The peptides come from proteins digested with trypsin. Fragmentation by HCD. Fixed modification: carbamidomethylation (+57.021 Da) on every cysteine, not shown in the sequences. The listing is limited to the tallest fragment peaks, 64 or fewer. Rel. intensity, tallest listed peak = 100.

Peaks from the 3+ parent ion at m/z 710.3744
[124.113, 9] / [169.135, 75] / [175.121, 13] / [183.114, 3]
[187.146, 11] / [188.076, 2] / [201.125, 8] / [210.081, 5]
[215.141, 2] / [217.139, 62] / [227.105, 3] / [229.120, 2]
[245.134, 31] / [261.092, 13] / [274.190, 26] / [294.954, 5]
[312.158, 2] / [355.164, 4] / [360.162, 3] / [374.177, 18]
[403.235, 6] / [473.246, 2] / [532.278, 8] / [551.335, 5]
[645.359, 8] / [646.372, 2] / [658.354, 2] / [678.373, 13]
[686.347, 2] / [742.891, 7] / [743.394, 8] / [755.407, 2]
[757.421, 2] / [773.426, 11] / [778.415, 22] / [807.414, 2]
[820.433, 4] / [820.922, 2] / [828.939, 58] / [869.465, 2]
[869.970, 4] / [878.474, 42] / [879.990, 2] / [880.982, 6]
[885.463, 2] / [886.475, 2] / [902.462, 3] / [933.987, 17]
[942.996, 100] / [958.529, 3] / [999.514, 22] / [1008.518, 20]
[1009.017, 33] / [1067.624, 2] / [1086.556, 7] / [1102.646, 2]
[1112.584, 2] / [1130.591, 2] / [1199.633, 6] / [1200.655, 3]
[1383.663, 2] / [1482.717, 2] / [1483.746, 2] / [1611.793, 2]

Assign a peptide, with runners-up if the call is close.
IMEVTAERLSPEQLEEVR [0.99]

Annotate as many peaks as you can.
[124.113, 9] [none] / [169.135, 75] [none] / [175.121, 13] [y(1)] / [183.114, 3] [internal VT-H2O]
[187.146, 11] [none] / [188.076, 2] [none] / [201.125, 8] [internal VT] / [210.081, 5] [none]
[215.141, 2] [none] / [217.139, 62] [a(2)] / [227.105, 3] [internal PE] / [229.120, 2] [internal EV]
[245.134, 31] [b(2)] / [261.092, 13] [internal ME] / [274.190, 26] [y(2)] / [294.954, 5] [none]
[312.158, 2] [none] / [355.164, 4] [internal PEQ] / [360.162, 3] [internal MEV] / [374.177, 18] [b(3)]
[403.235, 6] [y(3)] / [473.246, 2] [b(4)] / [532.278, 8] [y(4)] / [551.335, 5] [none]
[645.359, 8] [y(5)] / [646.372, 2] [none] / [658.354, 2] [none] / [678.373, 13] [y(11)(2+)]
[686.347, 2] [none] / [742.891, 7] [y(12)(2+)] / [743.394, 8] [y(12)(2+) M+1] / [755.407, 2] [y(6)-H2O]
[757.421, 2] [none] / [773.426, 11] [y(6)] / [778.415, 22] [y(13)(2+)] / [807.414, 2] [none]
[820.433, 4] [y(14)-NH3(2+)] / [820.922, 2] [none] / [828.939, 58] [y(14)(2+)] / [869.465, 2] [y(15)-H2O(2+)]
[869.970, 4] [y(15)-NH3(2+)] / [878.474, 42] [y(15)(2+)] / [879.990, 2] [none] / [880.982, 6] [none]
[885.463, 2] [none] / [886.475, 2] [none] / [902.462, 3] [y(7)] / [933.987, 17] [y(16)-H2O(2+)]
[942.996, 100] [y(16)(2+)] / [958.529, 3] [none] / [999.514, 22] [y(8)] / [1008.518, 20] [y(17)(2+)]
[1009.017, 33] [y(17)(2+) M+1] / [1067.624, 2] [none] / [1086.556, 7] [y(9)] / [1102.646, 2] [none]
[1112.584, 2] [b(10)-H2O] / [1130.591, 2] [b(10)] / [1199.633, 6] [y(10)] / [1200.655, 3] [none]
[1383.663, 2] [none] / [1482.717, 2] [none] / [1483.746, 2] [none] / [1611.793, 2] [none]

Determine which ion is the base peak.
The signal at m/z 942.996 is annotated y(16)(2+): the last 16 residues (EVTAERLSPEQLEEVR), charge 2+.

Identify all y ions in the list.
y1, y2, y3, y4, y5, y6, y7, y8, y9, y10, y11, y12, y13, y14, y15, y16 and y17.

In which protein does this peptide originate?
Phosphorylase b kinase gamma catalytic chain, liver/testis isoform (PHKG2, P15735), residues 54 to 71.

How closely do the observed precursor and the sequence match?
The theoretical value, m/z 710.3684, yields a relative error of +8.4 ppm.